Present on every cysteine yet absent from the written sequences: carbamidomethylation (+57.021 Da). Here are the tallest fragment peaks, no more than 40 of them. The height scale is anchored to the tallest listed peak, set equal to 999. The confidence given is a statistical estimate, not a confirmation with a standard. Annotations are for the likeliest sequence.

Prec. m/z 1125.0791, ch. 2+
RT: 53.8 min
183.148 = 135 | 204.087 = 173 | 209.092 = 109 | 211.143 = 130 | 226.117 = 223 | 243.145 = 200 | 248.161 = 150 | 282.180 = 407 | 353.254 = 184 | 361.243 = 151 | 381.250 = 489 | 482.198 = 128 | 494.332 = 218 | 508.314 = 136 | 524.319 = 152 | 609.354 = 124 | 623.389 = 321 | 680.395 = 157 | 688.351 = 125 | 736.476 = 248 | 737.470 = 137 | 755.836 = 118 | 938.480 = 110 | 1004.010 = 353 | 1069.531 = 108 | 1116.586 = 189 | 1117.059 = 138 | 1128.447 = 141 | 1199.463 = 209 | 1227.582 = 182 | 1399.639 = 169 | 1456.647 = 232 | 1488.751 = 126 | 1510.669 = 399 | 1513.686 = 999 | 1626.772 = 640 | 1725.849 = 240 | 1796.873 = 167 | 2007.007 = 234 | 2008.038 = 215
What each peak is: [(183.148, "PL-CO internal"), (211.143, "PL internal"), (226.117, "b2-NH3"), (243.145, "b2"), (248.161, "y2"), (282.180, "PLA internal"), (361.243, "y3"), (381.250, "PLAV internal"), (494.332, "PLAVI internal"), (508.314, "y4"), (524.319, "b5"), (609.354, "y5"), (623.389, "b6"), (680.395, "y6"), (736.476, "b7"), (938.480, "y8"), (1004.010, "y20++"), (1069.531, "y9"), (1227.582, "y11"), (1399.639, "y13"), (1456.647, "y14"), (1513.686, "y15"), (1626.772, "y16"), (1725.849, "y17"), (1796.873, "y18"), (2007.007, "y20")]
Best match: NKPLAVIGGGDSAMEEATFLTK
Probability: 99%
Mods: none; Molecular formula: C98H161N25O33S; Theoretical neutral mass: 2248.1409 Da; Matched intensity: 74%; Bond coverage: 15 of 21; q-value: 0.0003; Observed mass: 2248.144 Da; Residues whose order the peaks leave open: N1-K2, P3-L4, G10-D11, S12-A13, T21-K22

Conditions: Proteins were cut into peptides with trypsin. What were the spectra measured on? Q Exactive HF.